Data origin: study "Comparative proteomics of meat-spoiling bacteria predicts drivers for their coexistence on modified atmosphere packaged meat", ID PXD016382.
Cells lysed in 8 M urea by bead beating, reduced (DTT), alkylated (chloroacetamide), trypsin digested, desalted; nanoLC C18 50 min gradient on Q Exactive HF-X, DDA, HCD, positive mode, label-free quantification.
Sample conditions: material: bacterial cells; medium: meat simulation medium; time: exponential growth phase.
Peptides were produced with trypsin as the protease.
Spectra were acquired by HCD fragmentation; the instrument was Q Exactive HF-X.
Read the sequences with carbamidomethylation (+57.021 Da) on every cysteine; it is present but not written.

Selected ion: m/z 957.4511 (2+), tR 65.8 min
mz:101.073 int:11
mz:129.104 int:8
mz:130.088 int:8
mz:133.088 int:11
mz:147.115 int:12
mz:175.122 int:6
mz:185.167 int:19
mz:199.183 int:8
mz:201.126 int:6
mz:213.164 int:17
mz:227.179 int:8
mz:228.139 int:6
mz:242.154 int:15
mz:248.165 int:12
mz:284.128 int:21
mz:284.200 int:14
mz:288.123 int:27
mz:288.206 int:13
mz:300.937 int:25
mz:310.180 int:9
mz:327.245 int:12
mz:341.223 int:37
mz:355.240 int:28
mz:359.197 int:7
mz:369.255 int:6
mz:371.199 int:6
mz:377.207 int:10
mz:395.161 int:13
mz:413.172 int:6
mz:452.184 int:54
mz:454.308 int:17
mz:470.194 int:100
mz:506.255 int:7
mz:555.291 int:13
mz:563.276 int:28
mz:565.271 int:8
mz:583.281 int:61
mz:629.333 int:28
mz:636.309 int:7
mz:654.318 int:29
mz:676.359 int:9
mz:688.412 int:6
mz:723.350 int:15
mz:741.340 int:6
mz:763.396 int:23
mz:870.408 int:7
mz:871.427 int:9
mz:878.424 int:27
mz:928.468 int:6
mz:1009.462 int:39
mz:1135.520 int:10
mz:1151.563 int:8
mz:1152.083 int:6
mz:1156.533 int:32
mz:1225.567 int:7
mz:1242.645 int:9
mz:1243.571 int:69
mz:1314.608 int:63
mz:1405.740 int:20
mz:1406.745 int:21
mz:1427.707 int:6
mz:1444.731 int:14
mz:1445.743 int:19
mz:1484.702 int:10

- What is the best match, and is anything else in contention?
  * QATEGLASFMDSLGEETK [0.90]

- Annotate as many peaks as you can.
  101.073 a1 | 129.104 y1-H2O | 130.088 y1-NH3 | 147.115 y1 | 201.126 SL internal | 242.154 GLA internal | 248.165 y2 | 284.128 b3-NH3 | 288.123 TEG internal | 359.197 y3-H2O | 371.199 EGLA internal | 377.207 y3 | 413.172 b4-NH3 | 470.194 b5-NH3 | 506.255 y4 | 563.276 y5 | 583.281 b6-NH3 | 654.318 b7-NH3 | 676.359 y6 | 741.340 b8-NH3 | 763.396 y7 | 878.424 y8 | 1009.462 y9 | 1156.533 y10 | 1225.567 y11-H2O | 1243.571 y11 | 1314.608 y12 | 1427.707 y13 | 1484.702 y14

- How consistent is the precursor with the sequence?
  The m/z calculates to 957.4435, so the error is +8.0 ppm.

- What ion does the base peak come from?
  The m/z 470.194 peak is b5-NH3, meaning the first 5 residues (QATEG), charge 1+ after loss of ammonia.

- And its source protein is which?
  Phosphoglucomutase (CKN69_00480, A0A7Z8D3Z5, Carnobacterium divergens), residues 67 to 84; number of other genes with the same peptide: 1.

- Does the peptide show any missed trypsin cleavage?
  No site was missed.